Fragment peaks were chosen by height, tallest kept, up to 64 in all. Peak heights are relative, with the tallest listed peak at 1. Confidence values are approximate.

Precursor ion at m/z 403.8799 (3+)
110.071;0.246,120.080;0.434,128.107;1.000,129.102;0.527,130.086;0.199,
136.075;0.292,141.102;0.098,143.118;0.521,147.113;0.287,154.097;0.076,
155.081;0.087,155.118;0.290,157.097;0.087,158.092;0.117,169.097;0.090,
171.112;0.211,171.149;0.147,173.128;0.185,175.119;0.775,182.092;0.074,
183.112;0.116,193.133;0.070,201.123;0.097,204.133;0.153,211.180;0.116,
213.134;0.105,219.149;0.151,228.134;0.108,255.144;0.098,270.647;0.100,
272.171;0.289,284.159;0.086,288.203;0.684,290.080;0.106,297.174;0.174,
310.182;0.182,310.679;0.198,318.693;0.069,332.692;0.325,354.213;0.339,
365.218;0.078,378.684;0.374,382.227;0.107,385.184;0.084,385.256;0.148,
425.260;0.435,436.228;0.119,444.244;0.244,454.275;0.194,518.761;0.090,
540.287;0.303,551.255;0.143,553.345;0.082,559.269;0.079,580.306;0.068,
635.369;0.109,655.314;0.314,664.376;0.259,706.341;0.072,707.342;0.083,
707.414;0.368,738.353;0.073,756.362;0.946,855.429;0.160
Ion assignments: 110.071 is Imm-H | 128.107 is a1 | 143.118 is int. AV-CO | 158.092 is y1-NH3 | 171.112 is int. AV | 173.128 is int. VT-CO | 175.119 is y1 | 183.112 is int. VT-H2O | 201.123 is int. VT | 213.134 is y3++ | 270.647 is y4++ | 284.159 is b2 | 288.203 is y2 | 378.684 is y6++ | 425.260 is y3 | 518.761 is y9-H2O++ | 540.287 is y4 | 655.314 is y5 | 738.353 is y6-H2O | 756.362 is y6 | 855.429 is y7
Candidate sequences:
- [Acetyl]-LQAVTDDHIR (0.99)
Precursor error: +2.4 ppm | Matched intensity: 49% | Bonds covered: 8 of 9 | Protein's organism: Homo sapiens | Order not fixed by the main ion series: L1-Q2

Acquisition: Organism of origin: Homo sapiens. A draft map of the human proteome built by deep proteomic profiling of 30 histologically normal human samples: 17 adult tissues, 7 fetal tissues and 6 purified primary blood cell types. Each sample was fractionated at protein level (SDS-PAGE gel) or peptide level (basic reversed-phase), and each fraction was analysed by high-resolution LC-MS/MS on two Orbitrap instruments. Conditions of this sample: clinical group: histologically normal; time: adult; material: heart; extract: SDS-PAGE gel protein fractionation; method: gel fractionation, LTQ Orbitrap Elite; fraction: 18. Proteolytic enzyme: trypsin. These are HCD spectra.